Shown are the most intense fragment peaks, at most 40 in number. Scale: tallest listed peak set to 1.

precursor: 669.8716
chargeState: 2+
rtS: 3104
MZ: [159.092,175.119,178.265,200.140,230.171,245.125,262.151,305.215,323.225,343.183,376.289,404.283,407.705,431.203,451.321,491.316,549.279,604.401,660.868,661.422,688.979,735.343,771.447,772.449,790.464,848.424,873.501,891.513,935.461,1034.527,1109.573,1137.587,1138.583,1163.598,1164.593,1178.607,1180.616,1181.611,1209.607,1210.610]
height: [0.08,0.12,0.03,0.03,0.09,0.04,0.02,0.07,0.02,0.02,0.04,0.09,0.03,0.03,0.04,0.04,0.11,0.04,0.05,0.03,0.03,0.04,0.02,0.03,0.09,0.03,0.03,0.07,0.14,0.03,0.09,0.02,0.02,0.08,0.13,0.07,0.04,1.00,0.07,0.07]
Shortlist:
1. [TMTpro]-VSLGETWSR, 99%
Mods: a TMTpro tag on the N-terminus; Elemental formula: C53[13C]7H96N14[15N]2O18; Monoisotopic mass: 1337.7264 Da; Mass error: +1.7 ppm; Backbone bonds with an ion: 8 of 8; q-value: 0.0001; Protein match: Peroxisomal acyl-coenzyme A oxidase 2 (Acox2, Q9QXD1); Protein positions: 8-16; Protein's organism: Mus musculus; Neutral mass: 1337.729 Da
Identified fragments:
159.09	immonium W
175.12	y1
245.13	y2-NH3
262.15	y2
305.22	cleaved tag
376.29	a1
404.28	b1
431.20	y3-NH3
491.32	b2
549.28	y4
604.40	b3
660.87	precursor-H2O++
661.42	b4
735.34	y6
772.45	b5-H2O
790.46	b5
848.42	y7
873.50	b6-H2O
891.51	b6
935.46	y8

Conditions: organism=Mus musculus. Digestion enzyme: trypsin. Note that the data were acquired on Orbitrap Fusion Lumos with HCD fragmentation.